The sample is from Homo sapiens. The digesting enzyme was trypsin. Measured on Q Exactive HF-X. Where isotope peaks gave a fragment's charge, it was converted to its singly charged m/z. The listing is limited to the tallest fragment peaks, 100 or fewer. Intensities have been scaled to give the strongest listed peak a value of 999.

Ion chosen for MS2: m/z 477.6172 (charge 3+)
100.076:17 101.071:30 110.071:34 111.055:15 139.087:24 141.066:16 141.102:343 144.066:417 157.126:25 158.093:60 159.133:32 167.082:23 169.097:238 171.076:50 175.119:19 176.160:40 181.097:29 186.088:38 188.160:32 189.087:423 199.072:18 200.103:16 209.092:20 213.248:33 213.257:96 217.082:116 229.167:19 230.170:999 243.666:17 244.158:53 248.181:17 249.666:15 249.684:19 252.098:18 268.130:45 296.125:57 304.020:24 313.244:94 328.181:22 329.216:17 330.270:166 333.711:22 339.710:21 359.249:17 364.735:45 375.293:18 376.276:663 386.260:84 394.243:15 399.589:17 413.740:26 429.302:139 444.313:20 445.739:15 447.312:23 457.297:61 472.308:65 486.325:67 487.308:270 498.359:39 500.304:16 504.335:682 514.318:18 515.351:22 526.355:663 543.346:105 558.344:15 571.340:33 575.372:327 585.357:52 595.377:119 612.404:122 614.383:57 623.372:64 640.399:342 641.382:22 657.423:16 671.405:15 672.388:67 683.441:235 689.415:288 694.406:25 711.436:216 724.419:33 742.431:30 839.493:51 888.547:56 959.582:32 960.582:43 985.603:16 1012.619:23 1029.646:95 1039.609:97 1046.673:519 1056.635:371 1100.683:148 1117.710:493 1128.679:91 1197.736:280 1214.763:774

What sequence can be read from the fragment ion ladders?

Precursor at m/z 477.6172 and 3+, hence neutral mass 1429.830 Da.

Starting from water plus a proton (19.018), the y series reads from the C-terminus:
y1 376.276: +357.258 = K(+229.16)
y2 504.335: +128.059 = Q
y3 575.372: +71.037 = A
y4 689.415: +114.043 = N
y5 1046.673: +357.258 = K(+229.16)
y6 1117.710: +71.037 = A
y7 1214.763: +97.053 = P
Beyond the last y ion, up to the whole peptide (MH+): 216.07 = a gap consistent with D + T, or E + S

b series, read from the N-terminus, starting from a proton (1.007):
b2 217.082: +216.075 = a gap consistent with D + T, or E + S
b ion 742.431: +525.349 = a stretch of undetermined residues

Combined: <216.075>PAK(tmt)NAQK(tmt). These steps give only the mass of each gap.

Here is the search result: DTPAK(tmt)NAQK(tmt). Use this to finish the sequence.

The gap of 216.075 is DT, calculated 216.075.
Peptide mass: 1429.829 Da (calculated).

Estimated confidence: confident
Matched peaks: 230.170 = tag ion | 1214.763 = y7 | 504.335 = y2 | 376.276 = y1 | 526.355 = internal PAK(tmt) | 1046.673 = y5 | 1117.710 = y6 | 189.087 = a2 | 141.102 = internal PA-CO | 640.399 = internal PAK(tmt)N | 575.372 = y3 | 689.415 = y4 | 1197.736 = y7-NH3 | 487.308 = y2-NH3 | 169.097 = internal PA | 711.436 = internal PAK(tmt)NA | 1100.683 = y6-NH3 | 429.302 = internal AK(tmt) | 217.082 = b2 | 543.346 = internal AK(tmt)N | 1029.646 = y5-NH3 | 672.388 = y4-NH3 | 486.325 = y2-H2O | 472.308 = internal K(tmt)N | 158.093 = internal NA-CO | 296.125 = b3-H2O | 614.383 = internal AK(tmt)NA | 244.158 = y2-NH3²⁺ | 839.493 = internal PAK(tmt)NAQ | 186.088 = internal NA | 724.419 = b5-H2O | 101.071 = Imm-Q | 742.431 = b5 | 444.313 = internal K(tmt)N-CO | 199.072 = b2-H2O | 359.249 = y1-NH3 | 200.103 = internal AQ | 671.405 = y4-H2O | 558.344 = y3-NH3